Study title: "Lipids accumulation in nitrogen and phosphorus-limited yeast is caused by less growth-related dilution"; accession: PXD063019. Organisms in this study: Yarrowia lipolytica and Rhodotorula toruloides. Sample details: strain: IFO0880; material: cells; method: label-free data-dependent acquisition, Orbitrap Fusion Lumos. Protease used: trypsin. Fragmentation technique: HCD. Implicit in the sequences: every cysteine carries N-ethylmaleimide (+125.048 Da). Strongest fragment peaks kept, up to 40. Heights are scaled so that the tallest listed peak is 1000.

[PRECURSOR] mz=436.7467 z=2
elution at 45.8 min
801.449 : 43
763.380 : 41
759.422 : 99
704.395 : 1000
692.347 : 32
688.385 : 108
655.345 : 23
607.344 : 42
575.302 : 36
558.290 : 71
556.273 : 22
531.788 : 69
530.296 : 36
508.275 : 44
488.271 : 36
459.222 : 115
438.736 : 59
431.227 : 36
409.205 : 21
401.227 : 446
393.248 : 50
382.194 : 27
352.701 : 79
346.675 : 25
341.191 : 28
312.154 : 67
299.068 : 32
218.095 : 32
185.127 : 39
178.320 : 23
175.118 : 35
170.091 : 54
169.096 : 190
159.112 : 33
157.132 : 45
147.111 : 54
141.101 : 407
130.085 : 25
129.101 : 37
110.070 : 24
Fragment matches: 147.111 y1, 393.248 y3, 508.275 y4, 607.344 y5, 704.395 y6, 352.701 y6^2, 801.449 y7, 401.227 y7^2, 169.096 b2, 129.101 y1-H2O, 130.085 y1-NH3, 141.101 a2, 312.154 internal PVD, 409.205 internal PPVD, 459.222 internal PVDF, 556.273 internal PPVDF, 558.290 internal PVDFV, 655.345 internal PPVDFV
Call: APPVDFVK
Chance of being right: 99%
Competing matches: none
PTMs: none
Molecular formula: C42H65N9O11
Monoisotopic mass: 871.4804 Da
Precursor error: -1.7 ppm
Share of listed intensity explained: 74%
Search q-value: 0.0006
Protein: BY PROTMAP: gi|647399608|emb|CDR44506.1| RHTO0S09e05138g1_1 [Rhodosporidium toruloides] (FGENESH: predicted gene_11.134, A0A0K3CM68)
Observed mass: 871.479 Da